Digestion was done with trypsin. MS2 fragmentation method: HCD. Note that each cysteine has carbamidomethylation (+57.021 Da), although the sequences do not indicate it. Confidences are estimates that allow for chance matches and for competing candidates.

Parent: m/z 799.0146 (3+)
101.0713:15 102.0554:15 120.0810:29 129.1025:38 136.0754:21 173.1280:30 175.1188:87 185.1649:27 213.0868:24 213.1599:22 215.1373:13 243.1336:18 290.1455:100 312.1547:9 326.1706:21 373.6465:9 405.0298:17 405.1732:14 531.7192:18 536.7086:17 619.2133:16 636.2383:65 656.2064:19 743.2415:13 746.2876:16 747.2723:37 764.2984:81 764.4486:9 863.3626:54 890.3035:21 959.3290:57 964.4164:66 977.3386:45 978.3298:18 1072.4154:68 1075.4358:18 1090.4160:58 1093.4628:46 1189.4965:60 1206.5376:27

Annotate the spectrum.
175.1188: y1 | 290.1455: y2 | 405.1732: y3 | 636.2383: y5 | 764.2984: y6 | 863.3626: y7 | 964.4164: y8 | 1093.4628: y9 | 1206.5376: y10 | 656.2064: b5 | 743.2415: b6 | 890.3035: b7 | 977.3386: b8 | 1090.4160: b9 | 1189.4965: b10 | 619.2133: y5-NH3 | 746.2876: y6-H2O | 747.2723: y6-NH3 | 373.6465: y6-H2O^2 | 1075.4358: y9-H2O | 959.3290: b8-H2O | 1072.4154: b9-H2O | 536.7086: b9-H2O^2 | 185.1649: int. IV-CO | 213.1599: int. IV | 215.1373: int. IE-CO | 243.1336: int. IE | 101.0713: imm Q | 102.0554: imm E | 120.0810: imm F

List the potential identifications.
1. DCQDHSFSIVIETVQCADDR: near certain, 99%

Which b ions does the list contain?
b5, b6, b7, b8, b9 and b10.